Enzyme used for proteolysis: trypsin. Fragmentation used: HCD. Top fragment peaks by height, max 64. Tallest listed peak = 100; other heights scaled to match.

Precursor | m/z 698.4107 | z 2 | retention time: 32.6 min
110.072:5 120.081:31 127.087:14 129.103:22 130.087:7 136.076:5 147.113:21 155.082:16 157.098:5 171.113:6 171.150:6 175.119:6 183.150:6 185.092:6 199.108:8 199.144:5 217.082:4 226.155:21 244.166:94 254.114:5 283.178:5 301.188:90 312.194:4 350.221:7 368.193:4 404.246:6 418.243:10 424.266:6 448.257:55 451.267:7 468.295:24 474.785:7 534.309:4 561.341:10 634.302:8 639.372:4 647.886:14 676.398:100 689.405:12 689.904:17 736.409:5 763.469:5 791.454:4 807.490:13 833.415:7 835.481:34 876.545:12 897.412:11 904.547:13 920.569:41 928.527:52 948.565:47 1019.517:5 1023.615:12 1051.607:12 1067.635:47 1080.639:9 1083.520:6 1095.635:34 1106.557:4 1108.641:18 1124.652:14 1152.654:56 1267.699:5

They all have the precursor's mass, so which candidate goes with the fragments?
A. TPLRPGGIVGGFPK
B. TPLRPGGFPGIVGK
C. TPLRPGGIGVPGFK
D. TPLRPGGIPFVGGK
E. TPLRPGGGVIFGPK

The answer is E. Per candidate, the matched b and y ions number 11 for A, 6 for B, 9 for C, 6 for D and 17 for E.

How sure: very strong, 99%
Labelled peaks: 120.08 [immonium F], 127.09 [int PG-CO], 129.10 [y1-H2O], 130.09 [y1-NH3], 147.11 [y1], 155.08 [int PG], 157.10 [int GV], 171.11 [a2], 199.11 [b2], 226.16 [y2-H2O], 244.17 [y2], 283.18 [y3-H2O], 301.19 [y3], 312.19 [b3], 368.19 [int PGGGV], 418.24 [b9 2+], 424.27 [int LRPG], 448.26 [y4], 451.27 [b4-NH3], 468.30 [b4], 474.79 [b10 2+], 534.31 [y11-NH3 2+], 561.34 [y5], 639.37 [y13-NH3 2+], 647.89 [y13 2+], 689.41 [parent-H2O 2+], 689.90 [parent-NH3 2+], 736.41 [b8], 807.49 [a9], 835.48 [b9], 920.57 [a10], 928.53 [y10], 948.57 [b10], 1067.64 [a11], 1095.64 [b11], 1152.65 [b12]